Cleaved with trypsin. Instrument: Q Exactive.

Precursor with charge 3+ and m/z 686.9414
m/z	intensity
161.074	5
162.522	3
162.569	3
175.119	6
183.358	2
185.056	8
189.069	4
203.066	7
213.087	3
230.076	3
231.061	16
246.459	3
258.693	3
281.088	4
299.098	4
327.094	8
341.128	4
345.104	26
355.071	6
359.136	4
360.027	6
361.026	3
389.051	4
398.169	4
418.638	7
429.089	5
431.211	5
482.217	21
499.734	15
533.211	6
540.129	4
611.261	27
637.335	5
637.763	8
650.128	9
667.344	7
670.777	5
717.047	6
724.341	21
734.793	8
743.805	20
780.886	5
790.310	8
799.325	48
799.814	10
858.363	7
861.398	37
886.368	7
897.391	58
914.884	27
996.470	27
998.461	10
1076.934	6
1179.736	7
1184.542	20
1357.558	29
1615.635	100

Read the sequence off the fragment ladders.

Neutral mass 2057.802 Da (precursor m/z 686.9414, 3+).

y fragments, read from the C-terminus, starting with one water and one proton (19.018):
y1 175.119: +156.101 = R
y3 482.217: +307.098 = perhaps C(+57.02) + F (order unknown)
y4 611.261: +129.044 = E
y5 724.341: +113.080 = L/I
y6 861.398: +137.057 = H
y7 998.461: +137.063 = H
y(n) 1357.558: +359.097 = a stretch that the mass alone does not identify
y(n) 1615.635: +258.077 = a gap consistent with E + E
Subtracting the last y ion from MH+: 443.17 = a stretch that the mass alone does not identify

b fragments, read from the N-terminus, starting with one proton (1.007):
b2 231.061: +230.054 = a gap consistent with D + D
b(n) 345.104: +114.043 = a gap consistent with N, or G + G

From b 345.104, y 1615.635 and the neutral mass: 99.08 = V

From these steps alone: [230.054][114.043]V[258.077][359.097]HHLE[307.098]R. Leu and Ile weigh the same, so both are written L.

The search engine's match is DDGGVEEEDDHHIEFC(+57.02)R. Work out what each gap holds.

Gap 230.054 -> DD (230.054)
Gap 114.043 -> GG (114.043)
Gap 258.077 -> EE (258.085)
Gap 359.097 -> EDD (359.096)
Gap 307.098 -> FC(+57.02) (307.099)
The whole peptide comes to 2057.802 Da, against 2057.802 measured.

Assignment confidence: secure, 99%
Ion assignments: y12 1615.635, y12-H2O++ 799.325, y6 861.398, y10 1357.558, y15++ 914.884, y4 611.261, b4 345.104, y5 724.341, y3 482.217, y11++ 743.805, b2 231.061, y7++ 499.734, y7 998.461, y12-NH3++ 799.814, y11-H2O++ 734.793, b4-H2O 327.094, y14++ 886.368, a2 203.066, y1 175.119, internal DGG 230.076